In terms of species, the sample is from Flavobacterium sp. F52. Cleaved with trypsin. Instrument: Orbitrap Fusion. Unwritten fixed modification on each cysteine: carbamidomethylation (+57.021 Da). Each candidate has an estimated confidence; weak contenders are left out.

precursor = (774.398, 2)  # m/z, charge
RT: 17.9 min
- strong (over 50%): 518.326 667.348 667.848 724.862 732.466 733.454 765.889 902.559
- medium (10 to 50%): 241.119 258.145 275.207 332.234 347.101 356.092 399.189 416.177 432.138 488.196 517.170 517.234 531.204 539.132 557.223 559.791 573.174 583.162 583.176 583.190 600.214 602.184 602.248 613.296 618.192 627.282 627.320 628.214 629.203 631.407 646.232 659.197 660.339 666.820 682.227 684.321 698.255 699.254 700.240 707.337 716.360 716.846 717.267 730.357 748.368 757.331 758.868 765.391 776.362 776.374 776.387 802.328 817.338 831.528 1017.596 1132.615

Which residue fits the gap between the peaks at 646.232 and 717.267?
Between the peaks lies a gap of 71.035, matching alanine (A), for which the residue mass is 71.037.

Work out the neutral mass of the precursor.
The calculation (m/z − 1.00728) × 2 returns 1546.781 Da.

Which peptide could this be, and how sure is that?
1. VDNSDDAVTISVGKK, 99%

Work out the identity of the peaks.
  667.848 y13++ isotope
  518.326 y5+
  732.466 y7+
  765.889 precursor-NH3++
  667.348 y13++
  724.862 y14++
  902.559 y9+
  699.254 b7-H2O+
  831.528 y8+
  765.391 precursor-H2O++
  700.240 b7-NH3+
  1132.615 y11+
  531.204 b5+
  631.407 y6+
  717.267 b7+
  646.232 b6+
  628.214 b6-H2O+
  629.203 b6-NH3+
  1017.596 y10+
  416.177 b4+
  432.138 internal-DNSD
  332.234 y3+
  275.207 y2+
  716.360 y14-NH3++